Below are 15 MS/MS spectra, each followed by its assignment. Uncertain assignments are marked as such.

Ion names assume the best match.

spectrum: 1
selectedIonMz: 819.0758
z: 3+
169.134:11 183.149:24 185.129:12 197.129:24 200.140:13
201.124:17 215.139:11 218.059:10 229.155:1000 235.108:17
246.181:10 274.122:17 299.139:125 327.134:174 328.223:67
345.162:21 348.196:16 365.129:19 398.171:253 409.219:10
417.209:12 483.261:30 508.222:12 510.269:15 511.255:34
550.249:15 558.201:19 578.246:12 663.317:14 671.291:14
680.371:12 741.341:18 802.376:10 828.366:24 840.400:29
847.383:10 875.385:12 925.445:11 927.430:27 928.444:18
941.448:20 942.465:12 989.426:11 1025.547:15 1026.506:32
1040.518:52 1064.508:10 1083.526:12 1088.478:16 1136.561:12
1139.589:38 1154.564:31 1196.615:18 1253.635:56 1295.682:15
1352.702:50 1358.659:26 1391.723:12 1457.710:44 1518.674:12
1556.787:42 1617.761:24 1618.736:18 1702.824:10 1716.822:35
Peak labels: 229.155 = y2, 328.223 = y3, 327.134 = b2, 398.171 = b3, 511.255 = b4, 671.291 = b5, 875.385 = b7, 989.426 = b9, 1088.478 = b10, 1618.736 = b15, 1064.508 = b20 2+, 299.139 = a2, 483.261 = a4, 847.383 = a7, 169.134 = internal VP-CO, 185.129 = internal AL, 197.129 = internal VP, 201.124 = internal LS, 215.139 = internal LT, 218.059 = internal C(+57.02)G, 235.108 = internal YA, 274.122 = internal LC(+57.02), 345.162 = internal ALC(+57.02), 365.129 = internal C(+57.02)GF, 409.219 = internal GLTH, 508.222 = internal YALC(+57.02)
Likeliest peptide: YYALC(+57.02)GFGGVLSC(+57.02)GLTHTAVVPL
Confidence: 0.90

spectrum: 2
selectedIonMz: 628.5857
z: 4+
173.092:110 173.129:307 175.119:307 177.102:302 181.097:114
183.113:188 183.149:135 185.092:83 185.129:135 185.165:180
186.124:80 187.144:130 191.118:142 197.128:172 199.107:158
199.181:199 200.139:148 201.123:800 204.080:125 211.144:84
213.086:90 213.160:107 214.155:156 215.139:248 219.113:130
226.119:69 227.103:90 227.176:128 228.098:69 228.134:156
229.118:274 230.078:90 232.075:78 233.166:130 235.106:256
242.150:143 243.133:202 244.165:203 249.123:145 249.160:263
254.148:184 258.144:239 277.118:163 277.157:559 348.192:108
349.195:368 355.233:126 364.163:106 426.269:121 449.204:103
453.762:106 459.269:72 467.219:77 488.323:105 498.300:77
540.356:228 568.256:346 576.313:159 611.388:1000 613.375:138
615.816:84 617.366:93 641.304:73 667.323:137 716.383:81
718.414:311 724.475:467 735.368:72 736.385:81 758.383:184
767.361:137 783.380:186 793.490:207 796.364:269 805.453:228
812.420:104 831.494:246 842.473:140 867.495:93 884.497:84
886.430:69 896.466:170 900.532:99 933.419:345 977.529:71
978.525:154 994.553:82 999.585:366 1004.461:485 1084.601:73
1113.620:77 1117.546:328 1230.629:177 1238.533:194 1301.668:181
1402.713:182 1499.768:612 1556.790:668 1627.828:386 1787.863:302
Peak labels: 364.163 = y3, 568.256 = y5, 667.323 = y6, 796.364 = y7, 933.419 = y8, 467.219 = y8 2+, 1004.461 = y9, 1117.546 = y10, 1230.629 = y11, 615.816 = y11 2+, 1301.668 = y12, 1402.713 = y13, 1499.768 = y14, 1556.790 = y15, 1627.828 = y16, 1787.863 = y17, 186.124 = b1, 540.356 = b5, 611.388 = b6, 724.475 = b7, 884.497 = b8, 226.119 = b2-NH3, 994.553 = b10-H2O, 355.233 = internal GLIA
Likeliest peptide: (+57.02)-KGLIAAIC(+57.02)AGPTALLAHEVGFGC(+57.02)K
Confidence: 0.70
Close rivals: K(+57.02)GLIAAIC(+57.02)AGPTALLAHEVGFGC(+57.02)K (prob. 0.05)
The doubt is over which residue is modified.

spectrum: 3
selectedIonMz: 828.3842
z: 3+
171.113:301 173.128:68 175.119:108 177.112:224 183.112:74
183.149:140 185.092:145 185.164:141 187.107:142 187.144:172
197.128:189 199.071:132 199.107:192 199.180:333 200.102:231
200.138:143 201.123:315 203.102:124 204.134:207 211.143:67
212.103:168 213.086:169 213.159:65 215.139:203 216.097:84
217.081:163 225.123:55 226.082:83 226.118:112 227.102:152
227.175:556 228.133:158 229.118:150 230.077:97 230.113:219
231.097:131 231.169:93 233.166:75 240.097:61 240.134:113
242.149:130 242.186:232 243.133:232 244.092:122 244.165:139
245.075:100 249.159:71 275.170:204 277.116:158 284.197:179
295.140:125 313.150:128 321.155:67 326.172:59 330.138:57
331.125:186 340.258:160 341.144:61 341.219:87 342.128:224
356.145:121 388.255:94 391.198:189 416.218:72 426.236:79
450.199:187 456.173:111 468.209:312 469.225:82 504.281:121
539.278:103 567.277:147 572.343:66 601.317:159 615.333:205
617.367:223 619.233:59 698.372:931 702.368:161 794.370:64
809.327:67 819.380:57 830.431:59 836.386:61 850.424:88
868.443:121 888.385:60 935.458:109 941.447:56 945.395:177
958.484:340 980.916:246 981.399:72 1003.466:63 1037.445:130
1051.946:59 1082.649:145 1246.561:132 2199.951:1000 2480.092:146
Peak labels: 204.134 = y2, 275.170 = y3, 388.255 = y4, 539.278 = y5, 1051.946 = y18 2+, 2199.951 = y19, 171.113 = b2, 284.197 = b3, 187.107 = y2-NH3
Likeliest peptide: GIIPTNLFLQDEDEDEDELAGK + a sodium ion in place of a proton (+21.982 Da) (site open)
Confidence: 0.40

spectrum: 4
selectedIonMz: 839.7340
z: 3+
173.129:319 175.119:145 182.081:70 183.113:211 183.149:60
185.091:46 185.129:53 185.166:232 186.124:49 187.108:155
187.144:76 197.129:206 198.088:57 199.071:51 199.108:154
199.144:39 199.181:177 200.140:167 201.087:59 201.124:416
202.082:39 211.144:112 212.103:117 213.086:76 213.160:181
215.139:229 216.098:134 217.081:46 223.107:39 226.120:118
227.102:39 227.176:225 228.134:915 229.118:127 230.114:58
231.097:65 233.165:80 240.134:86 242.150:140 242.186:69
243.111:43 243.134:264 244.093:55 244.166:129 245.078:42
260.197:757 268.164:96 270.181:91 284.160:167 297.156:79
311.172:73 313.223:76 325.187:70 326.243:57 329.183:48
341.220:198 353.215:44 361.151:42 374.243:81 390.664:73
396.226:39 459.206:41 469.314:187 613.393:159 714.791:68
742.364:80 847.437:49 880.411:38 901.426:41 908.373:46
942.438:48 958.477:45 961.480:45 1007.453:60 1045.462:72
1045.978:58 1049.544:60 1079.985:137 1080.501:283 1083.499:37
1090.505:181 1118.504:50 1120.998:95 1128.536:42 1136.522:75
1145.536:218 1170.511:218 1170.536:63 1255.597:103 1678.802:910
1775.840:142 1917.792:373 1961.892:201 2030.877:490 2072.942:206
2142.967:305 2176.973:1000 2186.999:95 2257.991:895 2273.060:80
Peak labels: none made
Likeliest peptide: unassigned

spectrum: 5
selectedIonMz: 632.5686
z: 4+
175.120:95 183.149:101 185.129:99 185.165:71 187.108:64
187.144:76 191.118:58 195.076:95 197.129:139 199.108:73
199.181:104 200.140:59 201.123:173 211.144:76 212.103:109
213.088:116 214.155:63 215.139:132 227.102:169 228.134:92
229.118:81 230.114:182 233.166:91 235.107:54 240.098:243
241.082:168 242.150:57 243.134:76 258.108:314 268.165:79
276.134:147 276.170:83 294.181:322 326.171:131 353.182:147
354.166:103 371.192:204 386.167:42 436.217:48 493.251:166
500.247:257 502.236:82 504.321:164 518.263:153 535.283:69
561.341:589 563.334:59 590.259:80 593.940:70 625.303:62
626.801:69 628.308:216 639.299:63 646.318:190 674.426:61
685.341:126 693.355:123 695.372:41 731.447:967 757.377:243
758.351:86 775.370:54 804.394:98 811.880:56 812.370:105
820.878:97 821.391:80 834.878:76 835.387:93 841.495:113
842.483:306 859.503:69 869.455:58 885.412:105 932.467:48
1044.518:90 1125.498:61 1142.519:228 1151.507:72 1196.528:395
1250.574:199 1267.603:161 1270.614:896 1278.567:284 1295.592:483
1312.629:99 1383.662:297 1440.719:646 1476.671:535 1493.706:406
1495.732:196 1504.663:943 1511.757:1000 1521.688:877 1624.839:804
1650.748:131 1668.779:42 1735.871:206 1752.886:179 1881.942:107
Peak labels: 294.181 = y2, 504.321 = y4, 561.341 = y5, 674.426 = y6, 731.447 = y7, 859.503 = y8, 1270.614 = y11, 685.341 = y12 2+, 1440.719 = y13, 1511.757 = y14, 1624.839 = y15, 1752.886 = y16, 1881.942 = y17, 258.108 = b2, 371.192 = b3, 518.263 = b4, 646.318 = b5, 775.370 = b6, 1521.688 = b13, 276.170 = y2-H2O, 842.483 = y8-NH3, 626.801 = y11-H2O 2+, 1735.871 = y16-NH3, 932.467 = y17-H2O 2+, 240.098 = b2-H2O, 241.082 = b2-NH3, 353.182 = b3-H2O, 354.166 = b3-NH3, 500.247 = b4-H2O, 885.412 = b7-H2O, 1504.663 = b13-NH3, 1650.748 = b14-H2O, 230.114 = a2, 628.308 = precursor-NH3 4+, 183.149 = internal PL-CO, 185.129 = internal LA, 197.129 = internal VP, 211.144 = internal PL, 214.155 = internal QL-CO, 215.139 = internal EI-CO, 228.134 = internal GLG, 242.150 = internal QL, 243.134 = internal EI, 268.165 = internal AVP, 276.134 = internal FQ, 386.167 = internal QEQ
Likeliest peptide: QEIFQEQLAAVPEFQGLGPLFK and a calcium ion in place of two protons (+37.947 Da), position not fixed by the fragments
Confidence: 0.90

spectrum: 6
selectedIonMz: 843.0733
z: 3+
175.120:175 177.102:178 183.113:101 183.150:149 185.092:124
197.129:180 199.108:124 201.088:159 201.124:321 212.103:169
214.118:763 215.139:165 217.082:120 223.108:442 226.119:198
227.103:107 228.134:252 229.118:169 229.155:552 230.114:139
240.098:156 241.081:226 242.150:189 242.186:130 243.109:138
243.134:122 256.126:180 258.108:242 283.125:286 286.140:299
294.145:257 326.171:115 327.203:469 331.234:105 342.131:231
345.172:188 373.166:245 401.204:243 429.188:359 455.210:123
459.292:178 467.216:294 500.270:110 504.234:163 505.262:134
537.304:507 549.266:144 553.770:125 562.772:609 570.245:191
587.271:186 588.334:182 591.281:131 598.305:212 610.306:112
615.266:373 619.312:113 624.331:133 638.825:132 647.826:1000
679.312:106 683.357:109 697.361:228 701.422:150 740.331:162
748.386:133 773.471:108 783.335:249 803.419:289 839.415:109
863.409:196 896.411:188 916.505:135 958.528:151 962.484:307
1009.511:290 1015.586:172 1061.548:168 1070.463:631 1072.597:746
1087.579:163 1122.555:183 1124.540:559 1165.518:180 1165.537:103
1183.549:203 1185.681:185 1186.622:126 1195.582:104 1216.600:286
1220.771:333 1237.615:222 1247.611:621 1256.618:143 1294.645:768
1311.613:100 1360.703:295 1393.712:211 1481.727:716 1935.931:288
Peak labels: none made
Likeliest peptide: no confident match

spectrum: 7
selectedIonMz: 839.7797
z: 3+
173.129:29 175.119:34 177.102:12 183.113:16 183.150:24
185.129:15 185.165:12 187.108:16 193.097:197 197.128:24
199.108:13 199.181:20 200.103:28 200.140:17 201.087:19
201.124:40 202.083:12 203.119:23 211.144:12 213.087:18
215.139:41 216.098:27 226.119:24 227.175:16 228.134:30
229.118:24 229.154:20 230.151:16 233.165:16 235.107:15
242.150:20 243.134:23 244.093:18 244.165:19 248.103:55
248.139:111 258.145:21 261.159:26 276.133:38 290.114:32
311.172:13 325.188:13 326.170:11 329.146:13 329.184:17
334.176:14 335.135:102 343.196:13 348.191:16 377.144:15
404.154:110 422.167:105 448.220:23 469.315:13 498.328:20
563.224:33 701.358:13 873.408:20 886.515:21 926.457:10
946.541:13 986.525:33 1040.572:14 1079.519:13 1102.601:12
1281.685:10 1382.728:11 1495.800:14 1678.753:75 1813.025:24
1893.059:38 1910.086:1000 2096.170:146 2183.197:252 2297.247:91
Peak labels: 175.119 = y1, 886.515 = y8, 1813.025 = y16, 1910.086 = y17, 2096.170 = y18, 2183.197 = y19, 2297.247 = y20, 335.135 = b2, 422.167 = b3, 1893.059 = y17-NH3, 946.541 = y17-H2O 2+, 404.154 = b3-H2O, 193.097 = a1, 173.129 = internal SL-CO, 183.113 = internal SL-H2O, 199.108 = internal PT, 199.181 = internal LL-CO, 201.124 = internal SL, 202.083 = internal NS, 215.139 = internal EL-CO, 227.175 = internal LL, 242.150 = internal LQ, 243.134 = internal EL, 311.172 = internal SLQ-H2O, 329.184 = internal SLQ
Likeliest peptide: (+57.02)-YNSWPSSLQELLRPTFPGVIR
Confidence: 0.35

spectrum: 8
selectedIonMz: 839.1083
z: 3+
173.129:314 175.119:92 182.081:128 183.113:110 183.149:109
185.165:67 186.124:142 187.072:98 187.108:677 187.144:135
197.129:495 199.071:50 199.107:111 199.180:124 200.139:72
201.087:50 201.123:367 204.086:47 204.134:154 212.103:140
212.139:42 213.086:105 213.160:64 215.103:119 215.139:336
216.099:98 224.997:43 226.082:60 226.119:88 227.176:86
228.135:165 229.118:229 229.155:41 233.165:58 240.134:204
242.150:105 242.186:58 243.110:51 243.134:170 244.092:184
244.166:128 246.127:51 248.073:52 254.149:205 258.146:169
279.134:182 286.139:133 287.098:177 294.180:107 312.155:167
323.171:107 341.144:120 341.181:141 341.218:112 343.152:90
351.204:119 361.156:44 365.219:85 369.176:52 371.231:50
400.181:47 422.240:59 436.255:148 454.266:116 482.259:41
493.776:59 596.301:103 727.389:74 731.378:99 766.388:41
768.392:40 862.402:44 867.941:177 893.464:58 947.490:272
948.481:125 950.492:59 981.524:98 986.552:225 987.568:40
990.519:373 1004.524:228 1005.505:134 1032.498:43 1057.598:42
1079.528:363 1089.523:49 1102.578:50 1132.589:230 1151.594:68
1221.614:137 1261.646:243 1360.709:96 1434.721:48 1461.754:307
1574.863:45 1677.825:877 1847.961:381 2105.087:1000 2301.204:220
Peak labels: 204.134 = y1, 351.204 = y2, 422.240 = y3, 1132.589 = y9, 1261.646 = y10, 1360.709 = y11, 1461.754 = y12, 731.378 = y12 2+, 1574.863 = y13, 867.941 = y14 2+, 1847.961 = y15, 2105.087 = y18, 1102.578 = y19 2+, 2301.204 = y20, 215.103 = b2, 312.155 = b3, 186.124 = y1-H2O, 187.108 = a2, 240.134 = internal GSI-H2O, 254.149 = internal PVG, 258.146 = internal GSI, 341.144 = internal PQD, 341.181 = internal PVGS, 371.231 = internal GSII, 454.266 = internal VEKP
Likeliest peptide: DVPVGSIIC(+57.02)ITVEKPQDIEAFK(+57.02)
Confidence: 0.60
Close rivals: DVPVGSIIC(+57.02)ITVEK(+57.02)PQDIEAFK (prob. 0.15)
The doubt is over which residue is modified.

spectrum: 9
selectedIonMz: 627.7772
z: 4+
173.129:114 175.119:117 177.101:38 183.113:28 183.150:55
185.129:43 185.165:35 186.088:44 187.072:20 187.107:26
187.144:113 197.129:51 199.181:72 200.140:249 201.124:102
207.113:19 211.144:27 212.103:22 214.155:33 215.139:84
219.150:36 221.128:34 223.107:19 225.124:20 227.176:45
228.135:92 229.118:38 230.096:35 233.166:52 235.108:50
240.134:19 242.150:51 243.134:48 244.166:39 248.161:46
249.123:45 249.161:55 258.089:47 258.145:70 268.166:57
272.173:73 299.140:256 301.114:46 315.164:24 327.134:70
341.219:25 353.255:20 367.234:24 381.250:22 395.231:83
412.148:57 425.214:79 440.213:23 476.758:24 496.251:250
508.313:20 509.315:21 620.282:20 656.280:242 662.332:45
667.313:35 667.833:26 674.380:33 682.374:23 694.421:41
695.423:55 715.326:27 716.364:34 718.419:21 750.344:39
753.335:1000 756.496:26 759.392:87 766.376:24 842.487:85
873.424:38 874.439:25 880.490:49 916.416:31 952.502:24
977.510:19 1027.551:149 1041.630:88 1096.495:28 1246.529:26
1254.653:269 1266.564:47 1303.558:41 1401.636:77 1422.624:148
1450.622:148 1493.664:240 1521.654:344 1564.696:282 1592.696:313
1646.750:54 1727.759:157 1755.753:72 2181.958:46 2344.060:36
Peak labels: 175.119 = y1, 425.214 = y3, 496.251 = y4, 753.335 = y6, 2181.958 = y19, 327.134 = b2, 1246.529 = b10, 1303.558 = b11, 1450.622 = b12, 1521.654 = b13, 1592.696 = b14, 1755.753 = b15, 299.140 = a2, 1422.624 = a12, 1493.664 = a13, 1564.696 = a14, 1727.759 = a15, 341.219 = internal ILN
Likeliest peptide: YYLESILNPDGFAAYPC(+57.02)ASYR with a calcium ion in place of two protons (+37.947 Da); the site is not settled
Confidence: 0.90

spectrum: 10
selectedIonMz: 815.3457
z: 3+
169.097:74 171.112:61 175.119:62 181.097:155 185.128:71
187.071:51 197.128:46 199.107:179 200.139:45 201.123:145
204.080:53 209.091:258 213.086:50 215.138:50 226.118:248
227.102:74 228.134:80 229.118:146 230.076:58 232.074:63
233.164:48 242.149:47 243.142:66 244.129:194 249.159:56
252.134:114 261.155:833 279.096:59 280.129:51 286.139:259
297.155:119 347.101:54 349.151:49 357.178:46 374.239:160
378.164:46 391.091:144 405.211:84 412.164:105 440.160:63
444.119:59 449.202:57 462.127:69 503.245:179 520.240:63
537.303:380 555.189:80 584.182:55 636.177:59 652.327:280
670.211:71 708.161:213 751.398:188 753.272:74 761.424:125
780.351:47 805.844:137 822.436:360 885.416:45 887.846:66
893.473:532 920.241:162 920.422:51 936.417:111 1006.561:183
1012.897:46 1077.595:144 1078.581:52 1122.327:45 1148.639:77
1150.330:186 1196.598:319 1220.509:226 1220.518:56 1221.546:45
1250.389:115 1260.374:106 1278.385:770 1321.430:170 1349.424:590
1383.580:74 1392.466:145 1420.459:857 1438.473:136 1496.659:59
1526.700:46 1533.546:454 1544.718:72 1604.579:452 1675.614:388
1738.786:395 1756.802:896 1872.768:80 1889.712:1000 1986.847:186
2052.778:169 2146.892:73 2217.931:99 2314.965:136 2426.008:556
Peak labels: 261.155 = y2, 374.239 = y3, 537.303 = y4, 652.327 = y5, 751.398 = y6, 822.436 = y7, 893.473 = y8, 1006.561 = y9, 1077.595 = y10, 1148.639 = y11, 1544.718 = y14, 1756.802 = y16, 936.417 = y17 2+, 1986.847 = y18, 2146.892 = y19, 2217.931 = y20, 2314.965 = y21, 227.102 = b2, 1438.473 = b13, 244.129 = y2-NH3, 1526.700 = y14-H2O, 1738.786 = y16-H2O, 209.091 = b2-H2O, 280.129 = b3-H2O, 440.160 = b4-H2O, 555.189 = b5-H2O, 670.211 = b6-H2O, 1150.330 = b10-H2O, 1278.385 = b11-H2O, 1349.424 = b12-H2O, 1420.459 = b13-H2O, 1533.546 = b14-H2O, 1604.579 = b15-H2O, 1675.614 = b16-H2O, 1889.712 = b18-H2O, 2052.778 = b19-H2O, 199.107 = a2, 169.097 = internal PA, 171.112 = internal AV, 185.128 = internal AL, 200.139 = internal IN-CO, 204.080 = internal AC(+57.02)-CO, 213.086 = internal DP, 228.134 = internal IN, 232.074 = internal AC(+57.02), 242.149 = internal AAV, 279.096 = internal DY, 286.139 = internal AVD, 347.101 = internal AC(+57.02)D, 357.178 = internal AAVD, 378.164 = internal VDY, 391.091 = internal C(+57.02)DD, 449.202 = internal AVDY, 462.127 = internal AC(+57.02)DD
Likeliest peptide: EPAC(+57.02)DDPDTEQAALAAVDYINK, carrying a calcium ion in place of two protons (+37.947 Da) at an undetermined site
Confidence: 0.90

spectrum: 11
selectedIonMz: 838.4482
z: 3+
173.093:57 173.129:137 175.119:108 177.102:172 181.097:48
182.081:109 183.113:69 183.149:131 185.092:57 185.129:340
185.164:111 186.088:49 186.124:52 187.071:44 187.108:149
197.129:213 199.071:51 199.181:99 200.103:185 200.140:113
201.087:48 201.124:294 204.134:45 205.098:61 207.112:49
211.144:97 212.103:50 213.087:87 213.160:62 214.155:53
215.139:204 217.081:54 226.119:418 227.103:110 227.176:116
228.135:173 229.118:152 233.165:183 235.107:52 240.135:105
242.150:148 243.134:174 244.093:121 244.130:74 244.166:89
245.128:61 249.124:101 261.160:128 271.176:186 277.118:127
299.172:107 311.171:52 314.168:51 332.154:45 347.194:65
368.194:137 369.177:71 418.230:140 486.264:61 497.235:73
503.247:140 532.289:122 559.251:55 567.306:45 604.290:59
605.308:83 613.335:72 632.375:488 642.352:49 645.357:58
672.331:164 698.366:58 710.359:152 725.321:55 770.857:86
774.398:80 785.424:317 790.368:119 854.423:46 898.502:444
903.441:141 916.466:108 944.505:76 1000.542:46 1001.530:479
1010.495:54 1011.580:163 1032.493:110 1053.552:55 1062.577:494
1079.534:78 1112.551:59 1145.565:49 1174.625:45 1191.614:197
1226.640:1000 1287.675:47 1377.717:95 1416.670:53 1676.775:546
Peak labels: 347.194 = y3, 418.230 = y4, 645.357 = y6, 774.398 = y7, 944.505 = y9, 1001.530 = y10, 1226.640 = y12, 211.144 = b2, 672.331 = b6, 785.424 = b7, 898.502 = b8, 1011.580 = b9, 1112.551 = y11-NH3, 605.308 = y12-NH3 2+, 1191.614 = y22-H2O 2+, 183.149 = a2, 228.135 = internal GGL, 299.172 = internal GQL, 559.251 = internal PEFGQ
Likeliest peptide: LPEFGQLILFEPQGGLQ(+0.98)NIAAEK
Confidence: 0.95

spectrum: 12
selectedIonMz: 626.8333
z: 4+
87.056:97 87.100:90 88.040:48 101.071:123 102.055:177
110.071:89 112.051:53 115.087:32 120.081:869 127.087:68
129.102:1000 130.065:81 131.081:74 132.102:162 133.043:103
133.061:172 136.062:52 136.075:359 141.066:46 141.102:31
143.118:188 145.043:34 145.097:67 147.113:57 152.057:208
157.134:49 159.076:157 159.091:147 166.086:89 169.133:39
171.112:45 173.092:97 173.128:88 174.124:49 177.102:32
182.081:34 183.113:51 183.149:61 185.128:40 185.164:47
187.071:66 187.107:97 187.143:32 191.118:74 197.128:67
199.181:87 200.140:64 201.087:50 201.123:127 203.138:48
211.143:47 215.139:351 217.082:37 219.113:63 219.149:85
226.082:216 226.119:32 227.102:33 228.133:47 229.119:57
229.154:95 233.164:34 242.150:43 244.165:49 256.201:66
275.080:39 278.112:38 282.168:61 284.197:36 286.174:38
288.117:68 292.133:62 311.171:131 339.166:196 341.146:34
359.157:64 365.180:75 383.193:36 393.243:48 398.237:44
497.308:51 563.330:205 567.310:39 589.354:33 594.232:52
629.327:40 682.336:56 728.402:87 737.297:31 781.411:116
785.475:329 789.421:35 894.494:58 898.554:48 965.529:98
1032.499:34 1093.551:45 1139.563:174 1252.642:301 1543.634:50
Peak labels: none made
Likeliest peptide: none found

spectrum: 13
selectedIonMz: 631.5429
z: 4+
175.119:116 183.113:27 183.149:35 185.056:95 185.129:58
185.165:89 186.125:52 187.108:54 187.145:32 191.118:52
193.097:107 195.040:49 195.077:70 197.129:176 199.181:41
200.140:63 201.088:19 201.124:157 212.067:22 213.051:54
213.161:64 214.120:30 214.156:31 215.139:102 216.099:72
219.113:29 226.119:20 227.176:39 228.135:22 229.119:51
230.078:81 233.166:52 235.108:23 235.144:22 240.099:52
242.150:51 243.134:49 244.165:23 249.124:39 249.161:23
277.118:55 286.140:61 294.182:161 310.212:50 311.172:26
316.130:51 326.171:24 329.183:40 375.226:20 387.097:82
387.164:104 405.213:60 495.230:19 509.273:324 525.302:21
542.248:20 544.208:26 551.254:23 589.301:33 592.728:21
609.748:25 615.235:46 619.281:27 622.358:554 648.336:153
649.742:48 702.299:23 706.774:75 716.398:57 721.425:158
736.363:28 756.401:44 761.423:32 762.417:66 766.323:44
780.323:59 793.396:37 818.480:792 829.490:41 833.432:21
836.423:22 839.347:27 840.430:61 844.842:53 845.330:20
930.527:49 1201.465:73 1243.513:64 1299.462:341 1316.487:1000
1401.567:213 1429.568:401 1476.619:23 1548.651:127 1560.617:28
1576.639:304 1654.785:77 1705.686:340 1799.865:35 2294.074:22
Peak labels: 294.182 = y2, 509.273 = y4, 622.358 = y5, 721.425 = y6, 818.480 = y7, 1799.865 = y14, 736.363 = y18 3+, 2294.074 = y19, 230.078 = b2, 1316.487 = b11, 1429.568 = b12, 1576.639 = b13, 1705.686 = b14, 405.213 = y3-NH3, 212.067 = b2-H2O, 213.051 = b2-NH3, 1299.462 = b11-NH3, 649.742 = b11-H2O 2+, 706.774 = b12-NH3 2+, 1548.651 = a13, 183.113 = internal LS-H2O, 185.165 = internal VL-CO, 197.129 = internal PV, 201.124 = internal LS, 213.161 = internal VL, 214.156 = internal QI-CO, 216.099 = internal SQ, 242.150 = internal QI, 249.124 = internal FE-CO, 277.118 = internal FE, 310.212 = internal PVL, 311.172 = internal LSQ-H2O, 326.171 = internal EPV, 329.183 = internal LSQ, 525.302 = internal PVLSQ
Likeliest peptide: DNSAAHQIYYDLFEPVLSQFK, carrying a calcium ion in place of two protons (+37.947 Da) at an undetermined site
Confidence: 0.90

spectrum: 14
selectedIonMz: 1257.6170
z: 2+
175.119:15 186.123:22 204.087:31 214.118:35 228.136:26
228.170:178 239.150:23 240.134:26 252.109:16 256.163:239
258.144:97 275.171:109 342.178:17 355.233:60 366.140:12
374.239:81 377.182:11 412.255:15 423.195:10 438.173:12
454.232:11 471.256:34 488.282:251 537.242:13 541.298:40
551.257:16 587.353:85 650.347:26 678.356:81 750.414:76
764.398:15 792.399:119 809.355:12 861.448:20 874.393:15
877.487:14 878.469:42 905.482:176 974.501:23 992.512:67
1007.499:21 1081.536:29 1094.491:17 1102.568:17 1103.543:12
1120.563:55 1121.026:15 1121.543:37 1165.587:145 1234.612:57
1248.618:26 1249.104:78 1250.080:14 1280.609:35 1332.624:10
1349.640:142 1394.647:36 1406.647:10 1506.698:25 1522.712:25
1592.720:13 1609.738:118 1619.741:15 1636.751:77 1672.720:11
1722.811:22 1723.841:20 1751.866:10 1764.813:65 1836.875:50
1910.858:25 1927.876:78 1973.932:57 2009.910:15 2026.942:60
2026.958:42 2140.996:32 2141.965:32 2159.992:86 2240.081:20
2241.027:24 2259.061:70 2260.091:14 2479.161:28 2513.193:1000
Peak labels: 275.171 = y2, 374.239 = y3, 488.282 = y4, 587.353 = y5, 750.414 = y6, 878.469 = y7, 1165.587 = y10, 1280.609 = y11, 1394.647 = y12, 1522.712 = y13, 1609.738 = y14, 1722.811 = y15, 1836.875 = y16, 1973.932 = y17, 2159.992 = y19, 2259.061 = y20, 256.163 = b2, 355.233 = b3, 412.255 = b4, 541.298 = b5, 678.356 = b6, 792.399 = b7, 905.482 = b8, 992.512 = b9, 1120.563 = b10, 1234.612 = b11, 1349.640 = b12, 1406.647 = b13, 1636.751 = b15, 1764.813 = b16, 1927.876 = b17, 2026.942 = b18, 2140.996 = b19, 2240.081 = b20, 258.144 = y2-NH3, 471.256 = y4-NH3, 861.448 = y7-NH3, 1592.720 = y14-NH3, 2141.965 = y19-H2O, 2241.027 = y20-H2O, 1121.026 = y20-H2O 2+, 974.501 = b9-H2O, 1102.568 = b10-H2O, 1103.543 = b10-NH3, 1332.624 = b12-NH3, 1619.741 = b15-NH3, 874.393 = b16-NH3 2+, 1910.858 = b17-NH3, 2009.910 = b18-NH3, 228.170 = a2, 877.487 = a8, 1248.618 = precursor-H2O 2+, 1249.104 = precursor-NH3 2+, 186.123 = internal VN-CO, 214.118 = internal VN, 228.136 = internal NL, 252.109 = internal HN, 342.178 = internal NVQ, 377.182 = internal YVN, 423.195 = internal VGEH, 438.173 = internal GEHN
Likeliest peptide: (+57.02)-VVVGEHNLSQNDGTEQYVNVQK
Confidence: 0.70

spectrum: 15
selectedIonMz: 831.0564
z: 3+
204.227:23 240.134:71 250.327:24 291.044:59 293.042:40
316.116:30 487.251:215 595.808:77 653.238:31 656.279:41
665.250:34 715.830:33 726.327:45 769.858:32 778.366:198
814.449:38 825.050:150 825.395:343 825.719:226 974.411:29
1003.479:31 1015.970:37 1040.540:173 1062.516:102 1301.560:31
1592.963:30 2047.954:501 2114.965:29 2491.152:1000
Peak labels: 487.251 = y4, 814.449 = y7, 1062.516 = y9, 595.808 = y10 2+, 2047.954 = y18, 316.116 = b3, 656.279 = b6, 1301.560 = b12, 1015.970 = y18-NH3 2+, 825.050 = precursor-H2O 3+, 825.395 = precursor-NH3 3+, 2491.152 = precursor
Likeliest peptide: EGEKPDEKESGDKPEAQKPNEK with a sodium ion in place of a proton (+21.982 Da) (unlocalised)
Confidence: 0.40

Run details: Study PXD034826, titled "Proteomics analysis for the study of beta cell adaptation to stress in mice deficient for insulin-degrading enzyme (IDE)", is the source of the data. Material from Mus musculus was analysed. Proteolysis was carried out with trypsin. MS used: timsTOF. Fragment m/z values are singly charged equivalents where a charge could be assigned, and as recorded otherwise.